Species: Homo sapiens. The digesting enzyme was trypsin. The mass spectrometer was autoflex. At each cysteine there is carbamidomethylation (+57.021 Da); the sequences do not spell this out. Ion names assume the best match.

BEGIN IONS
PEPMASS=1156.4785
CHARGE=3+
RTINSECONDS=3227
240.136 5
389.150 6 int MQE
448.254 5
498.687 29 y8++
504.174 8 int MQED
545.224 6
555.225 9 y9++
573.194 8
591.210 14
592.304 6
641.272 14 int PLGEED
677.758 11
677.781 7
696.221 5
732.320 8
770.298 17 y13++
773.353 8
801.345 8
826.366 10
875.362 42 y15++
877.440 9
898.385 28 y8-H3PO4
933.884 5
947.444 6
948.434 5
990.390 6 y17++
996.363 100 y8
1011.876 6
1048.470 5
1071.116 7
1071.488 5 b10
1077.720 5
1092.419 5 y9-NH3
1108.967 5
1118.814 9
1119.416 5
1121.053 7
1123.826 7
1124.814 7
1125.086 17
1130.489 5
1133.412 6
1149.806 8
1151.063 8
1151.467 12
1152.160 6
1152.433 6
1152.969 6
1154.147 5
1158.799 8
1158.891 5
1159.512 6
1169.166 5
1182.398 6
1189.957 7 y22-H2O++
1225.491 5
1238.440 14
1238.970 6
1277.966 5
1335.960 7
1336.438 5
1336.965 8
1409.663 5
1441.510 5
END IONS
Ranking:
1. RMQEDSPLGGGSSGEDDPLGEEDLPSEEDS[Phospho]PR (45%)
2. RMQEDSPLGGGSSGEDDPLGEEDLPS[Phospho]EEDSPR (15%)
3. something unlisted (40%)